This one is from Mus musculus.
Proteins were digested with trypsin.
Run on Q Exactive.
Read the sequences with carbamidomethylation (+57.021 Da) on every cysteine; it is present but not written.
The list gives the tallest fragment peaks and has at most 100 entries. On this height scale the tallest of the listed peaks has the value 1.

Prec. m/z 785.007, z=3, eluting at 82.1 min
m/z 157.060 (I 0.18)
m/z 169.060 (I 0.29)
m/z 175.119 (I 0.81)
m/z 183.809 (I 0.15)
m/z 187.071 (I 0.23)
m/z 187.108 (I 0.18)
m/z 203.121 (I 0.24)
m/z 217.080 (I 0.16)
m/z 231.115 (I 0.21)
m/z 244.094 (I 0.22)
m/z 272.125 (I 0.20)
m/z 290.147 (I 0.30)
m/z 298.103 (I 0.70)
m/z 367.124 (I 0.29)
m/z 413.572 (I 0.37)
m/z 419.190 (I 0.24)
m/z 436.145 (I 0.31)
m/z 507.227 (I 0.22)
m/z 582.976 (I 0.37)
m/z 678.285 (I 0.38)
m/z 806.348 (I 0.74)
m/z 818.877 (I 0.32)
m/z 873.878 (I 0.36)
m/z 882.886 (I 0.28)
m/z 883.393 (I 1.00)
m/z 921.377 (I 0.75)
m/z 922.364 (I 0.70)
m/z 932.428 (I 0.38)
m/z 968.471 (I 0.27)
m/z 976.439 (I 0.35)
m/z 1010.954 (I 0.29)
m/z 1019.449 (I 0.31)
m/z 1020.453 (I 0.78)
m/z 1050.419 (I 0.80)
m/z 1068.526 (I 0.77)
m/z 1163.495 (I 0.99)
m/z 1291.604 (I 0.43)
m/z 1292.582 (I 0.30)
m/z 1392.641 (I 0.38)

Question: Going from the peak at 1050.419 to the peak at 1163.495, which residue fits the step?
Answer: Measured gap 113.076 versus residue mass 113.084: a match to leucine or isoleucine (L/I).

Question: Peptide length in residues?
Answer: It has 20 residues.

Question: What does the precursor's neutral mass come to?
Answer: The value is 2351.999 Da, the product of (m/z − 1.00728) and 3.

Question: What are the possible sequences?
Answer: EGESSVENETKLEDQMQEDR
How sure: secure

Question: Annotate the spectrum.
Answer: y9 at 1163.50 | y1 at 175.12 | y8 at 1050.42 | y7 at 921.38 | y6 at 806.35 | b3-H2O at 298.10 | y10 at 1291.60 | y15²⁺ at 932.43 | y11 at 1392.64 | y5 at 678.29 | y14-H2O²⁺ at 873.88 | y17²⁺ at 1019.45 | y2 at 290.15 | b2-H2O at 169.06 | y17-NH3²⁺ at 1010.95 | y14²⁺ at 882.89 | y3 at 419.19 | b2 at 187.07 | int EN at 244.09 | int SV at 187.11 | int ES at 217.08

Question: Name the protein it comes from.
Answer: Caveolae-associated protein 2 (Cavin2, Q63918), residues 304 to 323.

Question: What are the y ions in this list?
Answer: y1, y2, y3, y5, y6, y7, y8, y9, y10, y11, y14, y15 and y17.

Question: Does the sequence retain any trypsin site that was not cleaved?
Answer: Missed cleavage count: 1; located after K11.

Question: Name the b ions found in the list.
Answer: b2.